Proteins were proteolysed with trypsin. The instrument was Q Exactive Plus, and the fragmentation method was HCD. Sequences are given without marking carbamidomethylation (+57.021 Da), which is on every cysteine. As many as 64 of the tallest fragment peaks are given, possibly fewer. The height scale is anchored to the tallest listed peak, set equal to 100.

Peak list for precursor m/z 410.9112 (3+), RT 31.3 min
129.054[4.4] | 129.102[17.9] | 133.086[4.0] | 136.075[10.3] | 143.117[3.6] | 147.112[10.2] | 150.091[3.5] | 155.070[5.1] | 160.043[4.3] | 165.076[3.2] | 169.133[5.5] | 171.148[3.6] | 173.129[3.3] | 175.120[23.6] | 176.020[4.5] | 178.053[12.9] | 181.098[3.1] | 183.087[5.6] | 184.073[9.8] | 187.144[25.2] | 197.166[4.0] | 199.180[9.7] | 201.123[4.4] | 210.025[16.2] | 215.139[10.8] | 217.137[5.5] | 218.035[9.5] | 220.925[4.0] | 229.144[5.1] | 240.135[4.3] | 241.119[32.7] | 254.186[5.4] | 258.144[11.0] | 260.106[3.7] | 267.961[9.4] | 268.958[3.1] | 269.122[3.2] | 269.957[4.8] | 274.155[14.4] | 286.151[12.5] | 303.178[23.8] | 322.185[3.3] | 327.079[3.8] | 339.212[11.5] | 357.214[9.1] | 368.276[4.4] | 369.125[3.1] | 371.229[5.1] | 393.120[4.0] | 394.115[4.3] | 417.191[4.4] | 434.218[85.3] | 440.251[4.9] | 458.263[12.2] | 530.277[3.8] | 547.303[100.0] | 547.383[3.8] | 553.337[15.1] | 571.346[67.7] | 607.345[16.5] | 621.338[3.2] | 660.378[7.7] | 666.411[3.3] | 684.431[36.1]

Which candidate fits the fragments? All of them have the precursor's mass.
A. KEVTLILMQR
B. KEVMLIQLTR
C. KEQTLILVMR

Select A (KEVTLILMQR).

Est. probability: 0.99
Annotation: {"173.129": "internal VT-CO", "175.120": "y1", "187.144": "internal TL-CO", "201.123": "internal VT", "215.139": "internal TL", "240.135": "b2-H2O", "241.119": "b2-NH3", "258.144": "b2", "260.106": "internal MQ", "274.155": "y4++", "286.151": "y2-NH3", "303.178": "y2", "322.185": "y5-NH3++", "357.214": "b3", "417.191": "y3-NH3", "434.218": "y3", "440.251": "b4-H2O", "458.263": "b4", "530.277": "y4-NH3", "547.303": "y4", "553.337": "b5-H2O", "571.346": "b5", "684.431": "b6"}